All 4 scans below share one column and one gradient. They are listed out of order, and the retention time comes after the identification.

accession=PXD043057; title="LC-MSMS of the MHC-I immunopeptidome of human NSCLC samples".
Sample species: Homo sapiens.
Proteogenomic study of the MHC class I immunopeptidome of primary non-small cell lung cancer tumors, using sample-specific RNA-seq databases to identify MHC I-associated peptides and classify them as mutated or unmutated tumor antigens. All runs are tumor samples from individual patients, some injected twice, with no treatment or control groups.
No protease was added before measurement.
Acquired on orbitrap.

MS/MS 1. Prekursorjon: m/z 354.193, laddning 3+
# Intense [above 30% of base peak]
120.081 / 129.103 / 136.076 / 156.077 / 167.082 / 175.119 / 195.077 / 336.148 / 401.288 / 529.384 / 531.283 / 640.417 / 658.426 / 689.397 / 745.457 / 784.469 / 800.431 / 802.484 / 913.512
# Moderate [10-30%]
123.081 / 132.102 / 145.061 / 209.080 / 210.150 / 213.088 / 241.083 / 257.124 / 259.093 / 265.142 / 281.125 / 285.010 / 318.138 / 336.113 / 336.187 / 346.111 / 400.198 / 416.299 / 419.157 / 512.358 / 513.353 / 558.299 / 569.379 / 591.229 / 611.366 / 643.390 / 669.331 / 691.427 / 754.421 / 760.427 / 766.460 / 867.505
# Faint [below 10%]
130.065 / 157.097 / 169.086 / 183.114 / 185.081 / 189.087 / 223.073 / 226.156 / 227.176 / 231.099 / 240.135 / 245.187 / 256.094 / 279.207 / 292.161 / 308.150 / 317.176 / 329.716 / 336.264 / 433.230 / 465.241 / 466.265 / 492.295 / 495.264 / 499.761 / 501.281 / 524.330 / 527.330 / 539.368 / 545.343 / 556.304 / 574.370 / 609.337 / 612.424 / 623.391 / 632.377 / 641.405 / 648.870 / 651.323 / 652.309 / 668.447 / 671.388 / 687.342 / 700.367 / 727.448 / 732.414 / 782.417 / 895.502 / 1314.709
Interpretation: EEGSEKRLL
P(correct): 0.99
What each peak is: 132.102 [y1+], 245.187 [y2+], 401.288 [y3+], 529.384 [y4+], 658.426 [y5+], 329.716 [y5++], 745.457 [y6+], 802.484 [y7+], 466.265 [y8++], 259.093 [b2+], 465.241 [b8++], 227.176 [y2-H2O+], 512.358 [y4-NH3+], 640.417 [y5-H2O+], 641.405 [y5-NH3+], 727.448 [y6-H2O+], 784.469 [y7-H2O+], 913.512 [y8-H2O+], 241.083 [b2-H2O+], 231.099 [a2+], 501.281 [internal-SEKR], 527.330 [internal-EKRL]
RT: 42.4 min

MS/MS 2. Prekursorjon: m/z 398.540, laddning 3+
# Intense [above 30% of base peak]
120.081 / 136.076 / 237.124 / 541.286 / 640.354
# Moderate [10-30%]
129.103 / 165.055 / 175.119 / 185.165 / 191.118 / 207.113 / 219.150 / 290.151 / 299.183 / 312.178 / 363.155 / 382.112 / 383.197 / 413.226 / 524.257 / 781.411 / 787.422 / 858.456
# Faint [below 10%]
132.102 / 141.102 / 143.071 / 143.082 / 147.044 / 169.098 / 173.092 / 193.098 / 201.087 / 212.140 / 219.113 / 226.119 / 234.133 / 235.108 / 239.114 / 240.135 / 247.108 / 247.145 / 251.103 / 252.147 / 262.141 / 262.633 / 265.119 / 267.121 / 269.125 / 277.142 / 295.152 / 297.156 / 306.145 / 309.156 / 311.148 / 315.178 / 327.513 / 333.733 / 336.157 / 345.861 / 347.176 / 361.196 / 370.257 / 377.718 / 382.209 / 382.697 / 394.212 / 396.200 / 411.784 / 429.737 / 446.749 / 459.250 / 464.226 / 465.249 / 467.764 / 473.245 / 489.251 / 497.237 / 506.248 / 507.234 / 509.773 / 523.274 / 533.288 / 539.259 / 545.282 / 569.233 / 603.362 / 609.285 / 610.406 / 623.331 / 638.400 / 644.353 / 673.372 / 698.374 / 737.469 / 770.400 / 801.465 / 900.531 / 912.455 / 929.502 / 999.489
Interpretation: TYAAFVQTHR
P(correct): 0.99
What each peak is: 175.119 [y1+], 312.178 [y2+], 413.226 [y3+], 207.113 [y3++], 541.286 [y4+], 640.354 [y5+], 787.422 [y6+], 394.212 [y6++], 858.456 [y7+], 429.737 [y7++], 929.502 [y8+], 465.249 [y8++], 265.119 [b2+], 336.157 [b3+], 295.152 [y2-NH3+], 396.200 [y3-NH3+], 523.274 [y4-H2O+], 524.257 [y4-NH3+], 262.141 [y4-H2O++], 262.633 [y4-NH3++], 623.331 [y5-NH3+], 770.400 [y6-NH3+], 247.108 [b2-H2O+], 237.124 [a2+], 143.082 [internal-AA], 191.118 [internal-AF-CO], 219.113 [internal-AF], 219.150 [internal-FV-CO], 235.108 [internal-YA], 239.114 [internal-TH], 247.145 [internal-FV], 290.151 [internal-AAF], 306.145 [internal-YAA], 120.081 [immonium F], 136.076 [immonium Y]
RT: 51.6 min

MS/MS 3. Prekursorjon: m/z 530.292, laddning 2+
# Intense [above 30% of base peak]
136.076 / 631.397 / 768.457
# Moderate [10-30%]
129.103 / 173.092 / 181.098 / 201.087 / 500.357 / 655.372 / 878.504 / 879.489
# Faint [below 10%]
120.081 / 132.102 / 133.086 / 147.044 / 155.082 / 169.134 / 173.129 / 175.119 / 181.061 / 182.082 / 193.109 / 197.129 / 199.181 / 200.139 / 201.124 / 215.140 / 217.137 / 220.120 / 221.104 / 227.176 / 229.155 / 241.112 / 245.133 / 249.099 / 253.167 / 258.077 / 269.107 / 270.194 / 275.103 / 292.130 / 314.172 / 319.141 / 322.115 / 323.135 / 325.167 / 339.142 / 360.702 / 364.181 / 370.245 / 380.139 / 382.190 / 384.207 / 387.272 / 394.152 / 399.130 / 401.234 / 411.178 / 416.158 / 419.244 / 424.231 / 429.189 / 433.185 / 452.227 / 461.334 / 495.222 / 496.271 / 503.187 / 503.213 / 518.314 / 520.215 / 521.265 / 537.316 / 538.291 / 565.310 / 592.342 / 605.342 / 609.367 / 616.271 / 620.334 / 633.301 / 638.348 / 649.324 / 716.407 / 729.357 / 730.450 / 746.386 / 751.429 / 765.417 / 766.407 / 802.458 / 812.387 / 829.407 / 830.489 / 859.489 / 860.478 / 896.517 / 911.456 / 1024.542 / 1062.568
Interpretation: YQHMLRVI
P(correct): 0.99
What each peak is: 132.102 [y1+], 387.272 [y3+], 500.357 [y4+], 631.397 [y5+], 768.457 [y6+], 896.517 [y7+], 292.130 [b2+], 429.189 [b3+], 370.245 [y3-NH3+], 751.429 [y6-NH3+], 879.489 [y7-NH3+], 275.103 [b2-NH3+], 411.178 [b3-H2O+], 812.387 [b6-NH3+], 911.456 [b7-NH3+], 217.137 [internal-ML-CO], 241.112 [internal-HM-CO], 245.133 [internal-ML], 269.107 [internal-HM], 270.194 [internal-LR], 382.190 [internal-HML], 401.234 [internal-MLR], 538.291 [internal-HMLR], 136.076 [immonium Y]
RT: 74.9 min

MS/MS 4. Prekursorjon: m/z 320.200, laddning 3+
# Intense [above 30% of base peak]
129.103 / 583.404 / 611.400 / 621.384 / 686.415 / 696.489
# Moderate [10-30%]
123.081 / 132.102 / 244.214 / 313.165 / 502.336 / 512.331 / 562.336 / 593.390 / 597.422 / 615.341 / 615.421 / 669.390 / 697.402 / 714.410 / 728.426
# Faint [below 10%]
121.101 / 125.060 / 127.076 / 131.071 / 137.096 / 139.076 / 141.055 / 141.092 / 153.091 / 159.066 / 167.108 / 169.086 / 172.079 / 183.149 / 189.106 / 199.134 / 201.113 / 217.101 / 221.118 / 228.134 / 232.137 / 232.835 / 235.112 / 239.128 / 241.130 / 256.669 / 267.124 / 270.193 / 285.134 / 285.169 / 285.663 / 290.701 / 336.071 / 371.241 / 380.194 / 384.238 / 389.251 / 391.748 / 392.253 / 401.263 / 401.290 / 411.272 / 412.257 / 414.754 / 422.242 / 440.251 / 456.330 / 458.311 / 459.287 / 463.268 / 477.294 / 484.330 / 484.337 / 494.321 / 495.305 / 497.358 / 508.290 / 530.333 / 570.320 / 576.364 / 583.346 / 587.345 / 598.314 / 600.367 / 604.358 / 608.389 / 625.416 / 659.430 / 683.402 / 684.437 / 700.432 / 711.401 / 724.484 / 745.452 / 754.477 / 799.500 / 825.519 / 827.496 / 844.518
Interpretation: VQRKVICI
P(correct): 0.99
What each peak is: 132.102 [y1+], 235.112 [y2+], 228.134 [b2+], 384.238 [b3+], 512.331 [b4+], 256.669 [b4++], 611.400 [b5+], 724.484 [b6+], 827.496 [b7+], 217.101 [y2-H2O+], 494.321 [b4-H2O+], 495.305 [b4-NH3+], 593.390 [b5-H2O+], 484.337 [a4+], 583.404 [a5+], 696.489 [a6+], 799.500 [a7+]
RT: 62.9 min